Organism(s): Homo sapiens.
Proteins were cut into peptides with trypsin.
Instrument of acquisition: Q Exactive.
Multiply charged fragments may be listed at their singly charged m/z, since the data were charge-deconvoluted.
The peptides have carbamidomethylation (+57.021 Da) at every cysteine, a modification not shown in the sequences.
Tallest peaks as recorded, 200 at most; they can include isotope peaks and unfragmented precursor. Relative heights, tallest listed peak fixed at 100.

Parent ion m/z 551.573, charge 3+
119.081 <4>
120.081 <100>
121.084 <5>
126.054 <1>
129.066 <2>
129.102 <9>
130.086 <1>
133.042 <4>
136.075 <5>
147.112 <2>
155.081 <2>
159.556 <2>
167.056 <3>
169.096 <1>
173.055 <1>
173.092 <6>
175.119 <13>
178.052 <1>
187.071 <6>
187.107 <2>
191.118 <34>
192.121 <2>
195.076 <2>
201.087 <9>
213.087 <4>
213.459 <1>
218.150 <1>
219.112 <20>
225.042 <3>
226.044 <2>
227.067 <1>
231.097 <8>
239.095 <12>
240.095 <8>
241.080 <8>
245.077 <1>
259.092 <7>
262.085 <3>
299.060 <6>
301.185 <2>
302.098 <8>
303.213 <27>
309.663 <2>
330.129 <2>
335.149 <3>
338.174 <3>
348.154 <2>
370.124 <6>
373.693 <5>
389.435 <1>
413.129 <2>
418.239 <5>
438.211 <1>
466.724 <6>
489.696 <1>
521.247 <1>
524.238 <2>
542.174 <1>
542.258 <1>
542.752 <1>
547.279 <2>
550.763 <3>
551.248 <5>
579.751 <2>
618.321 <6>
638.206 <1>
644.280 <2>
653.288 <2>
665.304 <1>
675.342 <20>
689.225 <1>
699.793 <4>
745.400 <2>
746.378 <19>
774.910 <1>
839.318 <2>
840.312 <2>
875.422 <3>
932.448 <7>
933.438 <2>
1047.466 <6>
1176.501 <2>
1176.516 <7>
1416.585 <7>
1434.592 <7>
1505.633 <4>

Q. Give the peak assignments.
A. [(175.119, "y1"), (303.213, "y2"), (418.239, "y3"), (547.279, "y4"), (618.321, "y5"), (309.663, "y5++"), (675.342, "y6"), (338.174, "y6++"), (746.378, "y7"), (373.693, "y7++"), (875.422, "y8"), (438.211, "y8++"), (932.448, "y9"), (466.724, "y9++"), (1047.466, "y10"), (524.238, "y10++"), (1176.516, "y11"), (653.288, "y12++"), (1434.592, "y13"), (1505.633, "y14"), (219.112, "b2"), (348.154, "b3"), (579.751, "y11-H2O++"), (644.280, "y12-H2O++"), (1416.585, "y13-H2O"), (191.118, "a2"), (129.066, "internal AG"), (173.055, "internal DG"), (173.092, "internal AE-CO"), (187.071, "internal GE"), (201.087, "internal AE"), (227.067, "internal ED-H2O"), (231.097, "internal EE-CO"), (241.080, "internal EE-H2O"), (245.077, "internal ED"), (259.092, "internal EE"), (302.098, "internal EDG"), (330.129, "internal AEE"), (120.081, "Imm-F"), (121.084, "Imm-F M+1"), (192.121, "a2 M+1")]

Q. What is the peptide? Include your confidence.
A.
1) FAEEEDGEAGAEDKR - almost certain, 99%

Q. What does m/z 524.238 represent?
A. m/z 524.238 = y10++; the last 10 residues (DGEAGAEDKR), charge 2+.

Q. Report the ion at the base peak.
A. It is Imm-F at m/z 120.081: the immonium ion of phenylalanine.